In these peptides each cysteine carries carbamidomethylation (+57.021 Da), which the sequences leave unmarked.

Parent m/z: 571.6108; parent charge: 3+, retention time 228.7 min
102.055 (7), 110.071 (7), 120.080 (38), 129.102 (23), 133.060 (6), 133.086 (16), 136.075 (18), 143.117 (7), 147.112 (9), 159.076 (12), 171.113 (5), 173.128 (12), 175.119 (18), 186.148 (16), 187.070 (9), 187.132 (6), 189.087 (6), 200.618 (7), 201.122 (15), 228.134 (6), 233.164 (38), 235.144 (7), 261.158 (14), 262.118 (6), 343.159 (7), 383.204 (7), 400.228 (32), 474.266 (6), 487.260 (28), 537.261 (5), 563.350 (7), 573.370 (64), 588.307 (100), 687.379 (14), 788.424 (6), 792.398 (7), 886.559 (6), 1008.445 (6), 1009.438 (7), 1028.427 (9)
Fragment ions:
120.080 → imm. F
173.128 → int. TV-CO
175.119 → y1
189.087 → int. TS
200.618 → y3²⁺
201.122 → int. TV
233.164 → a2
261.158 → b2
262.118 → int. FN
383.204 → y3-NH3
400.228 → y3
487.260 → y4
588.307 → y5
687.379 → y6
788.424 → y7
1008.445 → b10-H2O
Peptide: LFGGFNSSDTVTSPQR
Probability correct: 90%
Alternative assignments: -
Modified residues: none
Chemical formula: C74H113N21O26
Theoretical neutral mass: 1711.8166 Da
Precursor mass error: -3.5 ppm
Share of listed intensity explained: 56%
Backbone bonds with an ion: 7 of 15
Protein match: Proto-oncogene tyrosine-protein kinase Src (SRC, P12931)
Location: 63-78
Organism: Homo sapiens
Precursor neutral mass: 1711.811 Da
Stretches of unproven order: L1-F2, G3-D9, P14-Q15

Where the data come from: In terms of species, the sample is from Homo sapiens. Sample conditions: extract: multidrug inhibitor bead kinase enrichment; method: 2 m monolithic silica-C18 column, Q Exactive. Digestion: trypsin. Fragmentation: HCD.